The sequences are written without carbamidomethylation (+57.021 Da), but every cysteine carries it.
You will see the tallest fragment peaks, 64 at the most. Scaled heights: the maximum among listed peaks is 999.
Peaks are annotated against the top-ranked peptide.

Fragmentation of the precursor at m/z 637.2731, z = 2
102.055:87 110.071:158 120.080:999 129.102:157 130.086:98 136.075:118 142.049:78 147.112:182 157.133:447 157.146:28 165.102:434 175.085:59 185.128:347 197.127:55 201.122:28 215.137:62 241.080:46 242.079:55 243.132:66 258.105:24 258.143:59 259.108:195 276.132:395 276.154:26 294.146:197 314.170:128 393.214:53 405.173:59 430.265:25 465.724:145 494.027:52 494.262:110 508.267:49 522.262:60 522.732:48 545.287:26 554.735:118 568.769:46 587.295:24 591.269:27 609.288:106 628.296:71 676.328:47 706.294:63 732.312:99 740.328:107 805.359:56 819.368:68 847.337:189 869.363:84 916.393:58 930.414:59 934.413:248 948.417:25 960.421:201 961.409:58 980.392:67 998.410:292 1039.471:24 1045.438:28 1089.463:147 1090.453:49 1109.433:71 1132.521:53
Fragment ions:
147.112,y1
294.146,y2
393.214,y3
494.262,y4
609.288,y5
740.328,y6
869.363,y7
998.410,y8
276.132,b2
405.173,b3
980.392,b8
129.102,y1-H2O
130.086,y1-NH3
430.265,y4-CH4SO
545.287,y5-CH4SO
676.328,y6-CH4SO
934.413,y8-CH4SO
554.735,y9-H2O++
259.108,b2-NH3
1109.433,b9-H2O
201.122,int TV
258.105,int QE
102.055,imm E
120.080,imm F
Potential peptides:
#1 FQEEMDTVM[+15.9949]K (0.99)
Modifications: oxidation on M9
Chemical formula: C53H84N12O20S2
Share of listed intensity explained: 49%
Bonds covered: 8 of 9
Taxon: Homo sapiens
Neutral mass: 1272.532 Da
Order not fixed by the main ion series: F1-Q2

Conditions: Species: Homo sapiens. The sample: material: colorectal tissue, microdissected cells (FFPE); clinical group: adenoma. Enzyme used for proteolysis: trypsin. Fragmentation mode: HCD.